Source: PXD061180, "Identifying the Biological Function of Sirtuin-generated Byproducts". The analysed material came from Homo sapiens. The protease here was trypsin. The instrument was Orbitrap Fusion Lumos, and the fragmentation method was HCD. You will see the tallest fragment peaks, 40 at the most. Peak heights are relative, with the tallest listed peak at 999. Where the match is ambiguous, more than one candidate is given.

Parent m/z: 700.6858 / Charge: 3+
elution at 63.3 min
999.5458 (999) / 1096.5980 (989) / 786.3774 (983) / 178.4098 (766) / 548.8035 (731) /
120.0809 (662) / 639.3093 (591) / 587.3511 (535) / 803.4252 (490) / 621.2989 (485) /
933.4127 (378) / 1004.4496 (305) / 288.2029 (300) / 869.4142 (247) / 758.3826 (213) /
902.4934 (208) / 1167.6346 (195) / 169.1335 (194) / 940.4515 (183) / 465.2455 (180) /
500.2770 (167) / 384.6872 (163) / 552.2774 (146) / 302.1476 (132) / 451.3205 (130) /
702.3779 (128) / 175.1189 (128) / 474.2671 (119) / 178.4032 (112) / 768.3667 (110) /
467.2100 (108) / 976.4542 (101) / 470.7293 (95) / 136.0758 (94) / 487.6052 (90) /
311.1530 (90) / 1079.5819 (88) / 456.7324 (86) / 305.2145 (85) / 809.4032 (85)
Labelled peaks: {"y1 +R": 175.1189, "y2 +L": 288.2029, "y4 +GE": 474.2671, "y5 +L": 587.3511, "y6 +D": 702.3779, "y7 +T": 803.4252, "y8 +V": 902.4934, "y9 +P": 999.5458, "y9(2+)": 500.2770, "y10 +P": 1096.5980, "y10(2+)": 548.8035, "y11 +A": 1167.6346, "b1 +(tmtpro)-C(cam)": 465.2455, "b2 +S": 552.2774, "b3 +S": 639.3093, "b4 +F": 786.3774, "b5 +M(ox)": 933.4127, "b6 +A": 1004.4496, "y10-NH3": 1079.5819, "y15-H2O(2+)": 809.4032, "b3-H2O": 621.2989, "b4-H2O": 768.3667, "b5-CH4SO": 869.4142, "b6-CH4SO": 940.4515, "a4": 758.3826, "a6": 976.4542, "immonium F": 120.0809, "intact tag": 305.2145}
Suggested sequence: (tmtpro)-C(cam)SSFM(ox)APPVTDLGELR
ID confidence: confident
Modifications: a TMTpro tag on the N-terminus, carbamidomethylation on C1 and oxidation on M5; Error: +0.2 ppm; Intensity explained: 83%; Backbone bonds with an ion: 14 of 15; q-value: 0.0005; Species: Homo sapiens; Neutral mass: 2099.036 Da